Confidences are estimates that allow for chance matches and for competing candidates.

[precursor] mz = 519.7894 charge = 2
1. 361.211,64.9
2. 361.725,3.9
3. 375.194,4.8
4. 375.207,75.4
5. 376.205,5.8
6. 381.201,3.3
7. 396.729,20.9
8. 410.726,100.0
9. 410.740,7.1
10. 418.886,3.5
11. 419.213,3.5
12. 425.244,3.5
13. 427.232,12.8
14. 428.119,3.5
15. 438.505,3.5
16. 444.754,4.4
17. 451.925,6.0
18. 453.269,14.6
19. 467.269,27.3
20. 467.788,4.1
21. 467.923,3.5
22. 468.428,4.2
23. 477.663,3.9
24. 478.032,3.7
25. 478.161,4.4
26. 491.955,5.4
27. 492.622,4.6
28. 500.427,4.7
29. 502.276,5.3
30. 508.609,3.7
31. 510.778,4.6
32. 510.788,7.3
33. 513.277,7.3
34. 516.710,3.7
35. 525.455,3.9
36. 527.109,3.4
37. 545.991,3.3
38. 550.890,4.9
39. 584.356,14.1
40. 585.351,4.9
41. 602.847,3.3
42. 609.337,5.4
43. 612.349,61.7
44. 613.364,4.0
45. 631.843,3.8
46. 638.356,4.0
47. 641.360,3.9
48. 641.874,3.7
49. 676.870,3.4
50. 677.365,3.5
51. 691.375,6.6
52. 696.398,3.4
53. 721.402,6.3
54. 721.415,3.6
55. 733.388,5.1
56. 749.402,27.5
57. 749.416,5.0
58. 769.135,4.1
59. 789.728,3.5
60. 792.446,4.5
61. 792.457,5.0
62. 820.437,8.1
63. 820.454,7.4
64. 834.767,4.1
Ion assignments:
b7²⁺ 375.207
b8²⁺ 410.726
y4 427.232
b9²⁺ 467.269
precursor-H2O²⁺ 510.778
b5 513.277
a6 584.356
b6 612.349
y7 696.398
a7 721.415
b7 749.402
a8 792.446
b8 820.437
Interpretation: GERLGVHALS [0.99]
PTMs: none
Formula: C44H75N15O14
Theoretical neutral mass: 1037.5618 Da
Precursor error: +2.4 ppm
Share of listed intensity explained: 53%
Backbone bonds with an ion: 6 of 9
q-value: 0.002
Protein's organism: Mus musculus
Neutral mass: 1037.564 Da

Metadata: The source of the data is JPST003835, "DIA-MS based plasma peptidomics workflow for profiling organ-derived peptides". The sample material stems from Mus musculus. These peptides were analyzed without prior protease digestion. The instrument used was timsTOF HT.